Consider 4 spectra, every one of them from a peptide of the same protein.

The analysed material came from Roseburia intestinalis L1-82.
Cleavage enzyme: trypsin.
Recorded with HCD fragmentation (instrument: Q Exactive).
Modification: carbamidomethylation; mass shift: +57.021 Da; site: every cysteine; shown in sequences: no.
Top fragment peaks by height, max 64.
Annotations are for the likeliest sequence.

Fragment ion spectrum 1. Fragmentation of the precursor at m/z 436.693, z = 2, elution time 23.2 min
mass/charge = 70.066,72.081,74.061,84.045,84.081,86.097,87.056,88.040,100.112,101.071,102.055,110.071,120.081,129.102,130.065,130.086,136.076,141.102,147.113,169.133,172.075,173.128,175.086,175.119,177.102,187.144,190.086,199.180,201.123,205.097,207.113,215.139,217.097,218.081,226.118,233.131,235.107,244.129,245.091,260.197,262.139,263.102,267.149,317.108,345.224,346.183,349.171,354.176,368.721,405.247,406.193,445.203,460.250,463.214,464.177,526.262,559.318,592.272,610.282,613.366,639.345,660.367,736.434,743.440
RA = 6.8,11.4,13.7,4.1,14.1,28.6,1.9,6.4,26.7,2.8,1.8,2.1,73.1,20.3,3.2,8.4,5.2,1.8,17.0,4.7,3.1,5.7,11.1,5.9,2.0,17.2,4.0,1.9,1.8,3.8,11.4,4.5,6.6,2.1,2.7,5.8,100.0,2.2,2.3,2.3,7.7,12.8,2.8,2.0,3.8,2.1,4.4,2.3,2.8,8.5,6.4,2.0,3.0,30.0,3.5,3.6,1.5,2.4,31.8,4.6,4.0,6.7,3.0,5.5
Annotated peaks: immonium K-NH3 = 84.081; a1 = 88.040; immonium F = 120.081; y1-H2O = 129.102; y1-NH3 = 130.086; y1 = 147.113; FG-CO internal = 177.102; FG internal = 205.097; a2 = 235.107; y2-H2O = 244.129; b2-H2O = 245.091; y2 = 262.139; b2 = 263.102; GGSD internal = 317.108; y3 = 349.171; y4 = 406.193; y5-H2O = 445.203; y5 = 463.214; y6-H2O = 592.272; y6 = 610.282
Best hit: DFFGGSDK
Estimated probability: 0.99

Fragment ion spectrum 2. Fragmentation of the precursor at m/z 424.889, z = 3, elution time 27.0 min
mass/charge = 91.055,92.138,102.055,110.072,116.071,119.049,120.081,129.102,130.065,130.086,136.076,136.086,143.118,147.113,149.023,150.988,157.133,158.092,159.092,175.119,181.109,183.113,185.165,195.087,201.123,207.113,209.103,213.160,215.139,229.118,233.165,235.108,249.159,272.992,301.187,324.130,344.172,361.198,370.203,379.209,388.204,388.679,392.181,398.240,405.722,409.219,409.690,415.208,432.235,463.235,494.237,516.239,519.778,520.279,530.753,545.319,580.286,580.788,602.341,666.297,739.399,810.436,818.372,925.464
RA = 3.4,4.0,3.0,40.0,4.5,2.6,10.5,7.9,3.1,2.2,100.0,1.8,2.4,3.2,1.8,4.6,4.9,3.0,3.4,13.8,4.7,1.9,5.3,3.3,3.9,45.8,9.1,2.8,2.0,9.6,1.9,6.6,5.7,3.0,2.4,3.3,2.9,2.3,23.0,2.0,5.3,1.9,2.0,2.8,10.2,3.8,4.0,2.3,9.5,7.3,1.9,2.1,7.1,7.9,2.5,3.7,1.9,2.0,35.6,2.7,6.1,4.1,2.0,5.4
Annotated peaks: immonium H = 110.072; immonium Y = 136.076; y1-NH3 = 158.092; immonium W = 159.092; y1 = 175.119; AH-CO internal = 181.109; HG internal = 195.087; LD-CO internal = 201.123; a2 = 207.113; AH internal = 209.103; LD internal = 229.118; b2 = 235.108; DAH internal = 324.130; y2-NH3 = 344.172; y2 = 361.198; y6(2+) = 370.203; AHGI internal = 379.209; YLD internal = 392.181; y7(2+) = 405.722; y3-NH3 = 415.208; y3 = 432.235; y8(2+) = 463.235; y9(2+) = 519.778; y9(2+) M+1 = 520.279; y4 = 545.319; y5 = 602.341; y6 = 739.399; y7 = 810.436; y8 = 925.464
Best hit: AYLDAHGIAWR
Estimated probability: 0.99

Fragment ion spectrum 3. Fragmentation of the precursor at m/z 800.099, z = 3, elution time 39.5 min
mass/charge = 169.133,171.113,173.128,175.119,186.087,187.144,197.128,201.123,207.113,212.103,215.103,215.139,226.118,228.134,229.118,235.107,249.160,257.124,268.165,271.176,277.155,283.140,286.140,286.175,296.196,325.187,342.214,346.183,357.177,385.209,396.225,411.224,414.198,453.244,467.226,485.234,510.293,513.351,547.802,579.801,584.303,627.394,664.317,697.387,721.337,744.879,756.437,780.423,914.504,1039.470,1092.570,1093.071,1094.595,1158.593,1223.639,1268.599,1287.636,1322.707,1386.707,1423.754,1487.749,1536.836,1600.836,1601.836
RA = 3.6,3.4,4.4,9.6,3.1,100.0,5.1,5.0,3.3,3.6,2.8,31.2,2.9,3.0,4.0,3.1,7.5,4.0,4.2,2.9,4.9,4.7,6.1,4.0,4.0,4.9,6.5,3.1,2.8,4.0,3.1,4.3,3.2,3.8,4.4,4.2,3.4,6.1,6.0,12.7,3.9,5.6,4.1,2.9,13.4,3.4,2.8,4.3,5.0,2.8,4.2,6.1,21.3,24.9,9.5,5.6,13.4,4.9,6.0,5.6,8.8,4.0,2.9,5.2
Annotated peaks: GL internal = 171.113; TV-CO internal = 173.128; y1 = 175.119; GAG internal = 186.087; a2 = 187.144; b2-H2O = 197.128; TV internal = 201.123; NP internal = 212.103; DV internal = 215.103; b2 = 215.139; LD internal = 229.118; AGAG internal = 257.124; b3-H2O = 268.165; GLD internal = 286.140; b3 = 286.175; b4-H2O = 325.187; AGLD internal = 357.177; GLDV internal = 385.209; b5-H2O = 396.225; b6-H2O = 453.244; y4 = 513.351; y10-CH4SO(2+) = 547.802; y10(2+) = 579.801; y5 = 627.394; y6 = 756.437; b9-H2O = 780.423; y8 = 914.504; y21(2+) = 1092.570; y21(2+) M+1 = 1093.071; y10-CH4SO = 1094.595; y10 = 1158.593; y11-CH4SO = 1223.639; y11 = 1287.636; y12-CH4SO = 1322.707; y12 = 1386.707; y13-CH4SO = 1423.754; y13 = 1487.749; y14-CH4SO = 1536.836; y14 = 1600.836; y14 M+1 = 1601.836
Best hit: TIAGAGLDVLTVEPM[Oxidation]SAENPLKR
Estimated probability: 0.99
Probably mixed in: GGGFGGGSSFGGGSGFSGGGFGGGGFGGGR (3+), giving y4 = 346.183; y8 = 664.317; y9 = 721.337; y13 = 1039.470

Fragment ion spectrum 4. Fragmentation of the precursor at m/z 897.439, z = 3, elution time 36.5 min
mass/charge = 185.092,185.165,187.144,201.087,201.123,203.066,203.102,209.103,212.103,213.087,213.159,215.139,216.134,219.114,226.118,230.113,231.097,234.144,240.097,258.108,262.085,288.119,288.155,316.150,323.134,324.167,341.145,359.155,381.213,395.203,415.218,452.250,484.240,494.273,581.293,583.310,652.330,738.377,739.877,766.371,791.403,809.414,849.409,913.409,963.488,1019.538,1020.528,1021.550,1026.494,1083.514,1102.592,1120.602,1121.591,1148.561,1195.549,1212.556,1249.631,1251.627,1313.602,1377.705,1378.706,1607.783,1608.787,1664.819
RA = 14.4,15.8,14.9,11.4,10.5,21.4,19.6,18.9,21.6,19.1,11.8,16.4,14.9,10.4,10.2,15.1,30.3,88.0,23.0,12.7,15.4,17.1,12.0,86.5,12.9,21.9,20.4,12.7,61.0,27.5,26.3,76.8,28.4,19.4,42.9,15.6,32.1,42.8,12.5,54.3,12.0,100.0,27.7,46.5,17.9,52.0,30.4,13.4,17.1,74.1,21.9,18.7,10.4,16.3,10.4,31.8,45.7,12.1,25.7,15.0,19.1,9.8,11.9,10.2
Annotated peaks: IV-CO internal = 185.165; LT-CO internal = 187.144; AE internal = 201.087; b2 = 203.066; TE-CO internal = 203.102; HA internal = 209.103; QT-H2O internal = 212.103; TE-H2O internal = 213.087; IV internal = 213.159; LT internal = 215.139; y2-H2O = 216.134; AF internal = 219.114; QT internal = 230.113; TE internal = 231.097; y2 = 234.144; EQ-H2O internal = 240.097; EQ internal = 258.108; M[Oxidation]N internal = 262.085; TEG internal = 288.119; a3 = 288.155; b3 = 316.150; SVH internal = 324.167; TEQ-H2O internal = 341.145; TEQ internal = 359.155; y3 = 381.213; SVHA internal = 395.203; b4 = 415.218; y4 = 452.250; b5-H2O = 484.240; y5 = 581.293; b6-H2O = 583.310; y6 = 652.330; b7 = 738.377; b14(2+) = 739.877; y7 = 766.371; b8-H2O = 791.403; b8 = 809.414; y8-CH4SO = 849.409; y8 = 913.409; y9 = 1026.494; y10 = 1083.514; b11-H2O = 1102.592; b11 = 1120.602; y11-CH4SO = 1148.561; y11 = 1212.556; b12 = 1249.631; y12 = 1313.602; b13 = 1377.705; b13 M+1 = 1378.706; b15 = 1607.783; b15 M+1 = 1608.787; b16 = 1664.819
Best hit: SDIVSVHAPLTEQTEGLM[Oxidation]NAEAFSK
Estimated probability: 0.99

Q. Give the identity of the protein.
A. 2-hydroxyacid dehydrogenase (RIL182_03863, A0AAQ2UFW5).

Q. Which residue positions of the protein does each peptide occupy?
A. AYLDAHGIAWR (81-91), SDIVSVHAPLTEQTEGLMNAEAFSK (198-222), TIAGAGLDVLTVEPMSAENPLKR (251-273), DFFGGSDK (307-314).

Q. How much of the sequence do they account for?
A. 67 out of 314 residues (21%).